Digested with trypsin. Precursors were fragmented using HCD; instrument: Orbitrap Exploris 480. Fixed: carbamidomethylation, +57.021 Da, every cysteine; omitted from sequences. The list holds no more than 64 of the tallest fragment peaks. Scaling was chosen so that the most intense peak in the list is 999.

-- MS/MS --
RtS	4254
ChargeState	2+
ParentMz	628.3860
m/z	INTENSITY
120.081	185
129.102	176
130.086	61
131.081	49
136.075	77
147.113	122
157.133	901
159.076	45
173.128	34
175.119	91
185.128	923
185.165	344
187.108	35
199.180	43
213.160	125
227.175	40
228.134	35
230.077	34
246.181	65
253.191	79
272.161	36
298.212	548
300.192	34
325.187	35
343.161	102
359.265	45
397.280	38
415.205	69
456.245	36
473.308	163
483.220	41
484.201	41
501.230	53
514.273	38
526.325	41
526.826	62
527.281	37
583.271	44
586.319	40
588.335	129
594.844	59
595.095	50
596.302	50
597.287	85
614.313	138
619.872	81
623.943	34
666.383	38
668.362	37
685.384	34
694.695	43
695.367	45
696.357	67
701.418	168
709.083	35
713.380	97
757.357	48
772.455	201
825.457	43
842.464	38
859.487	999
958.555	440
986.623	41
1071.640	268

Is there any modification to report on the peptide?
None to report.

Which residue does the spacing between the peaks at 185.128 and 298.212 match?
It works out to 113.084, which fits leucine or isoleucine (L/I) (residue mass 113.084).

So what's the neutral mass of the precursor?
1254.757 Da, the result of (m/z minus 1.00728) times 2.

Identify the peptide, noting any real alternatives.
AILVSALDNLVK 0.99

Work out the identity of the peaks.
129.102 y1-18; 130.086 y1-17; 131.081 internal SA-28; 147.113 y1; 157.133 a2; 159.076 internal SA; 185.128 b2; 185.165 internal LV-28; 187.108 internal VS; 199.180 internal IL-28; 213.160 internal LV; 227.175 internal IL; 228.134 internal NL; 230.077 internal DN; 246.181 y2; 272.161 internal SAL; 298.212 b3; 300.192 internal LVS; 343.161 internal LDN; 359.265 y3; 397.280 b4; 456.245 internal LDNL; 473.308 y4; 588.335 y5; 619.872 parent-17(2+); 701.418 y6; 772.455 y7; 842.464 y8-17; 859.487 y8; 958.555 y9; 1071.640 y10

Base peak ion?
m/z 859.487 is assigned as y8, that is, the last 8 residues (SALDNLVK), charge 1+.